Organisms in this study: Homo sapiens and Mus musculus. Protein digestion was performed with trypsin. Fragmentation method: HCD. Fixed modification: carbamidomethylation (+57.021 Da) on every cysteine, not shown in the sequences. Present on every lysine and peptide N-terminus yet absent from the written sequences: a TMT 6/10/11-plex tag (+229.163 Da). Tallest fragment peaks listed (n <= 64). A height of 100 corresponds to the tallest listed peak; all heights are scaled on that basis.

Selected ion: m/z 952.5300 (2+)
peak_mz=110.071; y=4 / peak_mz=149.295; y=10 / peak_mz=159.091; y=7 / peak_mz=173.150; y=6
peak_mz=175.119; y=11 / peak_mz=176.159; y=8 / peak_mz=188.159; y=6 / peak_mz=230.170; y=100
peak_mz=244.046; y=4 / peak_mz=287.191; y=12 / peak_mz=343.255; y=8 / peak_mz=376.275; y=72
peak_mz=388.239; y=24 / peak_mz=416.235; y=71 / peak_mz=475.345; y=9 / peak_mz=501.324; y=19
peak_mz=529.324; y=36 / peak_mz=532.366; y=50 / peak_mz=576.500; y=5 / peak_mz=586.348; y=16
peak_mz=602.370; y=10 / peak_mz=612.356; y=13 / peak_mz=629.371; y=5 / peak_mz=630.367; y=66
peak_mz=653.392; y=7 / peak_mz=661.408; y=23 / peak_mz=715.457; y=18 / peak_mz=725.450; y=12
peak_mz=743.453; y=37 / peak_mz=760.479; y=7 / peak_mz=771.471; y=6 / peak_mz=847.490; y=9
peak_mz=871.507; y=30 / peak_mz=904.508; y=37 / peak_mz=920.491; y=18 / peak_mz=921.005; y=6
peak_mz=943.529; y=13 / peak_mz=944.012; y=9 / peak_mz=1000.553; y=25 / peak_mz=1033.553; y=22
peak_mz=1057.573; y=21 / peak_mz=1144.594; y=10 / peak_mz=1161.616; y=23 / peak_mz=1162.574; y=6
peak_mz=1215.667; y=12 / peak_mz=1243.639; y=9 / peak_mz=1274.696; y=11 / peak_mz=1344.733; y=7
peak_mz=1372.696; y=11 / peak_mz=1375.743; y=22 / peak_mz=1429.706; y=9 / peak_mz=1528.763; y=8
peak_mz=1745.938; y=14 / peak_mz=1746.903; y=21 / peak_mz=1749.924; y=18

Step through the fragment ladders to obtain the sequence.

Precursor: m/z 952.5300; charge: 2+; neutral mass: 1903.045 Da.

y-ion ladder, read starting at the C-terminus, from H2O plus a proton (19.018):
y1 376.275: +357.257 = K(+229.16)
y2 475.345: +99.070 = V
y3 532.366: +57.021 = G
y4 661.408: +129.042 = E
y5 847.490: +186.082 = W
y6 904.508: +57.018 = G
y7 1033.553: +129.045 = E
y8 1161.616: +128.063 = Q
y9 1274.696: +113.080 = L/I
y10 1375.743: +101.047 = T
From the final y ion to the whole peptide (MH+): 528.31 = a gap, perhaps L/I + W, after taking off the terminal +229.16

We read the b series from the N-terminus, starting from a proton (1.007):
b1 287.191: +286.184 = G with the terminal +229.16
b2 416.235: +129.044 = E
b3 529.324: +113.089 = L/I
b4 630.367: +101.043 = T
b5 743.453: +113.086 = L/I
b6 871.507: +128.054 = Q
b7 1000.553: +129.046 = E
b8 1057.573: +57.020 = G
b10 1372.696: +315.123 = a gap, perhaps E + W
b11 1429.706: +57.010 = G
Last b -> MH+ - H2O (whole peptide): 456.34 = a gap, perhaps K(+229.16) + V

matched_peptide = GEITIQEGWEGVK; calculated_mass = 1903.046 Da. Telling L from I takes more than these masses.

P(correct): 99%
Peak identities:
376.275	y1
475.345	y2
532.366	y3
661.408	y4
847.490	y5
904.508	y6
1033.553	y7
1161.616	y8
1274.696	y9
1375.743	y10
287.191	b1
416.235	b2
529.324	b3
630.367	b4
743.453	b5
871.507	b6
1000.553	b7
1057.573	b8
1372.696	b10
1429.706	b11
1144.594	y8-NH3
612.356	b4-H2O
388.239	a2
501.324	a3
602.370	a4
715.457	a5
943.529	p-H2O^2+
944.012	p-NH3^2+
159.091	W immonium
230.170	whole tag